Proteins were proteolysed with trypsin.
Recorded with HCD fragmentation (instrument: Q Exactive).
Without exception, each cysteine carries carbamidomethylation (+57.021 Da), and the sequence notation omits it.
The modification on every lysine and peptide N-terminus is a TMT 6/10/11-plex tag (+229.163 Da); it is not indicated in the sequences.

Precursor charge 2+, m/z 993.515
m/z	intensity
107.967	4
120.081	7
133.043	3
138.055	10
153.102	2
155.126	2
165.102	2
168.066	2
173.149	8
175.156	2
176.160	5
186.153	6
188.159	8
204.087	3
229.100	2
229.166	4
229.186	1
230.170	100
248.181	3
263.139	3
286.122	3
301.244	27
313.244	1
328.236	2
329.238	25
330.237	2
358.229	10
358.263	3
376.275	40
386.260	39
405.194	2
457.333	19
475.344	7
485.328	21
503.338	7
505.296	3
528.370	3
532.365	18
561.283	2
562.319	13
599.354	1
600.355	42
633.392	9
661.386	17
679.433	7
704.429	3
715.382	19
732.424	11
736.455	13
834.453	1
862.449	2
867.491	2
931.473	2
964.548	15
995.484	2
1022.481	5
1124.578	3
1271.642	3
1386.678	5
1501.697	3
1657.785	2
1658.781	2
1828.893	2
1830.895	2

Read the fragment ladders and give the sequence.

Precursor m/z 993.515 at 2+ works out to 1985.015 Da neutral mass.

y series from the C-terminal end, starting value H2O + H+ (19.018):
y1 376.275: +357.257 = K(+229.16)
y2 475.344: +99.069 = V
y3 532.365: +57.021 = G
y4 679.433: +147.068 = F
y5 736.455: +57.022 = G
y6 867.491: +131.036 = M
y7 964.548: +97.057 = P
y8 1124.578: +160.030 = C(+57.02)
y9 1271.642: +147.064 = F
y10 1386.678: +115.036 = D
y11 1501.697: +115.019 = perhaps D
y? 1657.785: +156.088 = a gap consistent with R, or G + V
From the end of the y ladder to the whole peptide (MH+): 328.24 = V with the terminal +229.16

Reading the b ions from the N-terminus, with a proton (1.007) as the start:
b1 329.238: +328.231 = V with the terminal +229.16
b2 386.260: +57.022 = G
b3 485.328: +99.068 = V
b4 600.355: +115.027 = perhaps D
b5 715.382: +115.027 = D
b6 862.449: +147.067 = F
b7 1022.481: +160.032 = C(+57.02)

So far the sequence reads VGV[115.027 Da]DFCPMGFGVK, with masses in place of the unread parts.

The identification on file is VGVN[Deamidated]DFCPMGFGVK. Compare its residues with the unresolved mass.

N[Deamidated] accounts for the 115.027 gap (calc. 115.027).
Calculated mass 1985.016 Da; observed 1985.015 Da.

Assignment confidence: high, 99%
Explained peaks:
230.170 whole tag
600.355 b4
376.275 y1
386.260 b2
301.244 a1
329.238 b1
485.328 b3
715.382 b5
457.333 a3
532.365 y3
964.548 y7
736.455 y5
120.081 immonium F
679.433 y4
475.344 y2
1022.481 b7
1386.678 y10
358.263 a2
1271.642 y9
286.122 internal PMG
133.043 immonium C(cam)
1501.697 y11
1124.578 y8
867.491 y6
862.449 b6
229.100 internal PM
1658.781 y13 iso1
1657.785 y13
834.453 a6